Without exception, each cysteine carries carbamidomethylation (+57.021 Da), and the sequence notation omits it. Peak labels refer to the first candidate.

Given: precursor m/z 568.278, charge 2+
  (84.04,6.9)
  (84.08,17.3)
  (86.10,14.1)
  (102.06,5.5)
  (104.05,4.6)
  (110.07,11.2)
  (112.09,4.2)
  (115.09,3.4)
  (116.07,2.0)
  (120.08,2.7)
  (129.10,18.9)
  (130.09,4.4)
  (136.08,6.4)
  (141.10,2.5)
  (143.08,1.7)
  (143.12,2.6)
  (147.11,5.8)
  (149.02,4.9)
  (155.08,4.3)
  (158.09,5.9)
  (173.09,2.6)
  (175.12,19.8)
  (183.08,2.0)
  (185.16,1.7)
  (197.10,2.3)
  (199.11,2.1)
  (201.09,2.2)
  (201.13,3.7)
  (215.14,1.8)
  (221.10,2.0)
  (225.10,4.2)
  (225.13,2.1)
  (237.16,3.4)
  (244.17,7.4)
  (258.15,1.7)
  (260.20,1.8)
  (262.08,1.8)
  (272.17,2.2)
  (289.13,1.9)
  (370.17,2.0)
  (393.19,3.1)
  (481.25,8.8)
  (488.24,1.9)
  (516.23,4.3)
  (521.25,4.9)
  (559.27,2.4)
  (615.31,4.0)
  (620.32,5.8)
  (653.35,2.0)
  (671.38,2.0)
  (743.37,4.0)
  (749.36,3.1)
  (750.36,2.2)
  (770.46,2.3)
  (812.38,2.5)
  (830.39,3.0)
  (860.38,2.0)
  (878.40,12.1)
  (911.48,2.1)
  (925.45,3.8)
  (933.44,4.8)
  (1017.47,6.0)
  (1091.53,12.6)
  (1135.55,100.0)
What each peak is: 175.12: y1 +R, 393.19: y3 +SM, 521.25: y4 +Q, 620.32: y5 +V, 749.36: y6 +E, 878.40: y7 +E, 258.15: b2 +TR, 516.23: b4 +EE, 615.31: b5 +V, 743.37: b6 +Q, 830.39: b7 +S, 158.09: y1-NH3, 289.13: y2-NH3, 860.38: y7-H2O, 1017.47: y8-NH3, 370.17: b3-NH3, 812.38: b7-H2O, 488.24: a4, 559.27: parent-H2O 2+, 1135.55: parent, 84.04: immonium E-H2O, 102.06: immonium E, 104.05: immonium M, 112.09: immonium R-NH3
Ranked matches:
#1 TREEVQSMR | near certain
Elemental formula: C44H78N16O17S | Monoisotopic mass: 1134.5452 Da | Bonds covered: 7 of 8 | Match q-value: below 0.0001 | Measured neutral mass: 1134.541 Da

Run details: Organism of origin: Schistosoma mansoni. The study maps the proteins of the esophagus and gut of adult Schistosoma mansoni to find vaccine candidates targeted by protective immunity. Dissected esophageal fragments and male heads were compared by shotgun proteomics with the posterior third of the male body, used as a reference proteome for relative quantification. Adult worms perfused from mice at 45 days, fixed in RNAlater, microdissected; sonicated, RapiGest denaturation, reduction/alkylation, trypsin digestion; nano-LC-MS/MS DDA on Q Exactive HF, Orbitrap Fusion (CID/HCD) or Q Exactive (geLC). The proteins underwent trypsin digestion.